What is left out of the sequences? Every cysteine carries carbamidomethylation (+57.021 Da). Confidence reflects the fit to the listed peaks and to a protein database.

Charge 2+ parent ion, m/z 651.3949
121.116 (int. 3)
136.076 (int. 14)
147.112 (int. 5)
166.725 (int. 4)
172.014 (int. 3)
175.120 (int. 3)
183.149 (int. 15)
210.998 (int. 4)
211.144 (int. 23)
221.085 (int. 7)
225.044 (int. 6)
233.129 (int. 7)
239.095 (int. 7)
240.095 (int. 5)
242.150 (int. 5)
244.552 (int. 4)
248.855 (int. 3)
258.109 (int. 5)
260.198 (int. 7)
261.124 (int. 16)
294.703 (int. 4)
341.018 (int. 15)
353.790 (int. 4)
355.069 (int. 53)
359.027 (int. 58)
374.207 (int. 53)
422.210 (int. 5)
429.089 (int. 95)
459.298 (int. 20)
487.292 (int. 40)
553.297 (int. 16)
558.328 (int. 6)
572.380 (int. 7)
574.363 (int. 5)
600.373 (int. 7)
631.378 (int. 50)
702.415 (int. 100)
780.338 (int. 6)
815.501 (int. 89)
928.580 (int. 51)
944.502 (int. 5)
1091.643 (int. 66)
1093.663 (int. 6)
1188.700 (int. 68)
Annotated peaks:
- 147.112: y1 +K
- 260.198: y2 +L
- 574.363: y6
- 631.378: y7 +G
- 702.415: y8 +A
- 815.501: y9 +L
- 928.580: y10 +L
- 1091.643: y11 +Y
- 1188.700: y12 +P
- 211.144: b2 +LP
- 374.207: b3 +Y
- 487.292: b4 +L
- 600.373: b5 +L
- 183.149: a2
- 459.298: a4
- 572.380: a5
- 233.129: PY-CO internal
- 242.150: LAG internal
- 261.124: PY internal
- 558.328: PYLLA internal
- 136.076: imm. Y
Peptide call: LPYLLAGGGTVLK, 0.99
PTMs: none
Molecular formula: C62H104N14O16
Precursor error: -0.2 ppm
Backbone bonds with an ion: 9 of 12
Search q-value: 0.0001
Species: Trichoplusia ni
Measured neutral mass: 1300.775 Da

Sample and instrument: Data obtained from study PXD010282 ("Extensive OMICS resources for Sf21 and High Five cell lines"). Organisms in this study: Spodoptera frugiperda and Trichoplusia ni. Sample conditions: strain: High Five; material: cells; extract: tryptic peptides, high pH reversed-phase prefractionated; method: MaxQuant Andromeda peak list, HCD FTMS. Proteins were digested with trypsin. Charge deconvolution was applied to those fragments whose charge was readable.